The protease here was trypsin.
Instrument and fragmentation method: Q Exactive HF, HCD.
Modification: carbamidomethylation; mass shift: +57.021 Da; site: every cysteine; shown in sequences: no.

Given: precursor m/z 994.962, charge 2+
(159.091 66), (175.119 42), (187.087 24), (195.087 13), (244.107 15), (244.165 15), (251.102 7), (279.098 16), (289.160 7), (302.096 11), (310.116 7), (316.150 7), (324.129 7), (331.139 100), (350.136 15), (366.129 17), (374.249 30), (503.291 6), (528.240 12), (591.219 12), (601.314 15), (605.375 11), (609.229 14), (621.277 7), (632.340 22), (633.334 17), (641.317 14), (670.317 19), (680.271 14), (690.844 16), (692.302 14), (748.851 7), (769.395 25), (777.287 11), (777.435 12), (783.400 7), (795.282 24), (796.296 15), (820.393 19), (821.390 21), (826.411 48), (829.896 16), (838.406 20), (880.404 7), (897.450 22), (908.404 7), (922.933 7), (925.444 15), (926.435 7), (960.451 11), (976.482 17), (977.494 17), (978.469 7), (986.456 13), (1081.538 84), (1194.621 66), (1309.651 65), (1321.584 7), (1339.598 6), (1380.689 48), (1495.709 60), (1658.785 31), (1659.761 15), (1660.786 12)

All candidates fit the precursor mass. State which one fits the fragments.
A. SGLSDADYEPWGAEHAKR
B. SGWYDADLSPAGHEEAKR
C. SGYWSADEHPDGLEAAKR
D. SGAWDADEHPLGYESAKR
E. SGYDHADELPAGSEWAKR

Option: B; peptide: SGWYDADLSPAGHEEAKR.

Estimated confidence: firm, 99%
Explained peaks: 331.14 = b3, 1081.54 = y10, 159.09 = imm W, 1194.62 = y11, 1309.65 = y12, 1495.71 = y14, 826.41 = y7, 1380.69 = y13, 175.12 = y1, 1658.79 = y15, 374.25 = y3, 769.40 = y6, 795.28 = b7, 897.45 = y8, 632.34 = y5, 821.39 = y15-17^2+, 977.49 = y9-17, 976.48 = y9-18, 279.10 = int. YD, 690.84 = y13^2+, 829.90 = y15^2+, 350.14 = int. YDA, 244.11 = int. GW, 609.23 = b5, 680.27 = b6, 986.46 = prec-17^2+, 195.09 = int. GH, 591.22 = b5-18, 302.10 = int. DAD, 777.29 = b7-18, 251.10 = int. YD-28, 324.13 = int. GHE, 316.15 = int. DLS, 922.93 = y16^2+, 503.29 = y4